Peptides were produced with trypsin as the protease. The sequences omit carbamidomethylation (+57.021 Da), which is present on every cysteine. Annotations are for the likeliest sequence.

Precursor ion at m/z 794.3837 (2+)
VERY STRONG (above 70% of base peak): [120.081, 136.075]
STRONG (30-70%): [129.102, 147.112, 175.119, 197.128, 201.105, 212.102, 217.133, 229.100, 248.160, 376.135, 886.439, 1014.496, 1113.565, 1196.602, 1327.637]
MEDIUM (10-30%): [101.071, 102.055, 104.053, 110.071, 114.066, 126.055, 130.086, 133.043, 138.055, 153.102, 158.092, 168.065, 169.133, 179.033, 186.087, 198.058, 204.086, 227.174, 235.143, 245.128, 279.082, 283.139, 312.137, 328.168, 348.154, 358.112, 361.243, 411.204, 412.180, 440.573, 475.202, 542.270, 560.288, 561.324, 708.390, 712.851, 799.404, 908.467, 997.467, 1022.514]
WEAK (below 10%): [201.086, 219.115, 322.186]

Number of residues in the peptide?
The peptide is 14 residues long.

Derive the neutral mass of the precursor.
With 1.00728 as the proton mass, (m/z − 1.00728) × 2 = 1586.753 Da.

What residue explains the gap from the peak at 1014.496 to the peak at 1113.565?
The gap comes to 99.069. The residue that fits is valine (V), residue mass 99.068.

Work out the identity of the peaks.
- 175.119: y1 +R
- 322.186: y2 +F
- 542.270: y4 +GY
- 799.404: y7 +GSI
- 886.439: y8 +S
- 1014.496: y9 +Q
- 1113.565: y10 +V
- 197.128: b2 +VP
- 328.168: b3 +M
- 475.202: b4 +M[+15.9949]
- 158.092: y1-17
- 997.467: y9-17
- 1196.602: y11-64
- 1327.637: y12-64
- 411.204: b4-64
- 169.133: a2
- 376.135: PMM[+15.9949] internal
- 101.071: Imm-Q
- 104.053: Imm-M
- 120.081: Imm-F
- 136.075: Imm-Y

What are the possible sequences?
VPMM[+15.9949]VQSGSIGYFR
Confidence in the match: 98%

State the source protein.
Corticosteroid-binding globulin (Serpina6, P31211), residues 223 to 236.